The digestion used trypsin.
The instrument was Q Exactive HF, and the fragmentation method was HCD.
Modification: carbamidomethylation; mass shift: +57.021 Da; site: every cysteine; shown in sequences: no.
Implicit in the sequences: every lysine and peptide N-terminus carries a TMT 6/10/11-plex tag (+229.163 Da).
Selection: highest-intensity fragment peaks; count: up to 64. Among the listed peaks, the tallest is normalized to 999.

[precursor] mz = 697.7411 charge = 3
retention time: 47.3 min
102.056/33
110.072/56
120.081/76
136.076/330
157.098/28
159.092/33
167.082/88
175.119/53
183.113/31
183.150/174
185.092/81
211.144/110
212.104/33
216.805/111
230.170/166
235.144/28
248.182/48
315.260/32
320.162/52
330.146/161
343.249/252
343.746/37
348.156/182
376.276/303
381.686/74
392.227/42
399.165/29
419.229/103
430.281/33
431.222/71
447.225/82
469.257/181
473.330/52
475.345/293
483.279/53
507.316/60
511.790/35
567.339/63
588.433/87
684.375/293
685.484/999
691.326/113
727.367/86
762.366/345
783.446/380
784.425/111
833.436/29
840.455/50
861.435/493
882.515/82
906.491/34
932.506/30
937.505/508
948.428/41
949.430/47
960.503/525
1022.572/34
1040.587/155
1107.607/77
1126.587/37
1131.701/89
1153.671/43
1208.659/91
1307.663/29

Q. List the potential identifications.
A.
- TCAEAVVPSYVPIVK (probable)

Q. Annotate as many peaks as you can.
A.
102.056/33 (E immonium)
110.072/56 (n/a)
120.081/76 (n/a)
136.076/330 (Y immonium)
157.098/28 (int. PS-CO)
159.092/33 (n/a)
167.082/88 (int. PS-H2O)
175.119/53 (n/a)
183.113/31 (n/a)
183.150/174 (int. PI-CO)
185.092/81 (int. PS)
211.144/110 (int. PI)
212.104/33 (n/a)
216.805/111 (n/a)
230.170/166 (tag ion)
235.144/28 (n/a)
248.182/48 (n/a)
315.260/32 (n/a)
320.162/52 (n/a)
330.146/161 (int. PSY-H2O)
343.249/252 (y4++)
343.746/37 (n/a)
348.156/182 (int. PSY)
376.276/303 (y1)
381.686/74 (n/a)
392.227/42 (n/a)
399.165/29 (n/a)
419.229/103 (n/a)
430.281/33 (n/a)
431.222/71 (n/a)
447.225/82 (int. VPSY)
469.257/181 (n/a)
473.330/52 (n/a)
475.345/293 (y2)
483.279/53 (n/a)
507.316/60 (n/a)
511.790/35 (n/a)
567.339/63 (n/a)
588.433/87 (y3)
684.375/293 (n/a)
685.484/999 (y4)
691.326/113 (b4)
727.367/86 (n/a)
762.366/345 (b5)
783.446/380 (n/a)
784.425/111 (n/a)
833.436/29 (a6)
840.455/50 (n/a)
861.435/493 (b6)
882.515/82 (n/a)
906.491/34 (n/a)
932.506/30 (a7)
937.505/508 (n/a)
948.428/41 (n/a)
949.430/47 (n/a)
960.503/525 (b7)
1022.572/34 (n/a)
1040.587/155 (n/a)
1107.607/77 (n/a)
1126.587/37 (b9-H2O)
1131.701/89 (y8)
1153.671/43 (n/a)
1208.659/91 (n/a)
1307.663/29 (b10)

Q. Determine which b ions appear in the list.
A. b4, b5, b6, b7 and b10.

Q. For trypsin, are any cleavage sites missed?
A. Count: 0.